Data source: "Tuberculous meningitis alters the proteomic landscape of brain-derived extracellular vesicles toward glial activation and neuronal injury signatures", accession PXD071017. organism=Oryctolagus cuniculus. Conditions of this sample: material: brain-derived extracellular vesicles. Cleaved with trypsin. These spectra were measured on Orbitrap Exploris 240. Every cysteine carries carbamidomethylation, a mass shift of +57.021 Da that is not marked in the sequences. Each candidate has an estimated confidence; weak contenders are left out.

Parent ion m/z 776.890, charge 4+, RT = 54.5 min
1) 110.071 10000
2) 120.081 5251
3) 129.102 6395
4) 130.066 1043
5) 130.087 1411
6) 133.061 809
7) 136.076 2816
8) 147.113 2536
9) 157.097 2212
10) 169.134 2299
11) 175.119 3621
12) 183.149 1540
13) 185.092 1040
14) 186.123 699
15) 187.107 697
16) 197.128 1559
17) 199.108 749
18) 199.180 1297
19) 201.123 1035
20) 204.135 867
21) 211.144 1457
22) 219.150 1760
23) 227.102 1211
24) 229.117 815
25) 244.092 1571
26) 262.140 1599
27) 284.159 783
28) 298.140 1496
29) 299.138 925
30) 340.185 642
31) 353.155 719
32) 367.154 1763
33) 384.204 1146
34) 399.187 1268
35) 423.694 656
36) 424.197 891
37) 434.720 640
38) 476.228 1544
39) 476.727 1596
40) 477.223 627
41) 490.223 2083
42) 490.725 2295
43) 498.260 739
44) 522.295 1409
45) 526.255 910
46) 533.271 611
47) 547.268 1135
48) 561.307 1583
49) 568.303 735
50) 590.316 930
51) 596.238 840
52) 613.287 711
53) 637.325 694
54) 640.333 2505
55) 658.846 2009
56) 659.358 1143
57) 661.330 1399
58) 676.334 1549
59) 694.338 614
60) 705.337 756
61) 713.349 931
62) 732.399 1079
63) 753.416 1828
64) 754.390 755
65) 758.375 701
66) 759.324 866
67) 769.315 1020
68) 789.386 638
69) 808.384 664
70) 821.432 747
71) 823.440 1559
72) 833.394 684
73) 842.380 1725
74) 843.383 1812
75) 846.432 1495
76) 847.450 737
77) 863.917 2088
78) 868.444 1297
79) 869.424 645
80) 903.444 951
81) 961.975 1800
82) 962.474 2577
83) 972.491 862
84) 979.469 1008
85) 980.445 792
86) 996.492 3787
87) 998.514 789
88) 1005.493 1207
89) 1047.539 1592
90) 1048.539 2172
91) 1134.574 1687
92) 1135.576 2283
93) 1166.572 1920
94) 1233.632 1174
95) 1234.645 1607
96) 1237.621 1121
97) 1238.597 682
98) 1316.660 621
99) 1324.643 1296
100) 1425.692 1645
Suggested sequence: DGKPELLDQVSPVSDVTSAGLYQDKEEGK, almost certain
Modifications: none | Bond coverage: 15 of 28 | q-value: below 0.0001 | From protein: Microtubule associated protein 1B (MAP1B, A0A5F9DI35) | Protein positions: 1322-1350 | Observed mass: 3103.531 Da | Residues the ladder does not order: D1-L6, Q9-V10, P12-V13, D15-V16, G20-Q23, K25-E27
Assigned peaks: y1-H2O at 129.10; immonium Y at 136.08; y18++ isotope at 962.47; y1 at 147.11; b6 at 640.33; y8-NH3++ isotope at 490.73; y16++ at 863.92; y8-NH3++ at 490.22; y10 at 1166.57; b7 at 753.42; y18++ at 961.98; y13 at 1425.69; y1-NH3 at 130.09; b8 at 868.44; y12 at 1324.64; internal PVSD at 399.19; y19++ at 1005.49; y15+++ at 547.27; y11 at 1237.62; b9-NH3 at 979.47; y13++ at 713.35; y5 at 590.32; y2 at 204.14; internal VSP at 284.16; y6 at 705.34; internal PVSDV at 498.26; internal PELLD at 568.30; y2-H2O at 186.12; y2-NH3 at 187.11; internal PEL at 340.19
Likely also present: FVHSENQHLVSPEALDFLDK [z=3] - y2 at 262.14; b3 at 384.20; y4 at 522.30; y5 at 637.33; b7 at 842.38; y9 at 1047.54; y10 at 1134.57; y11 at 1233.63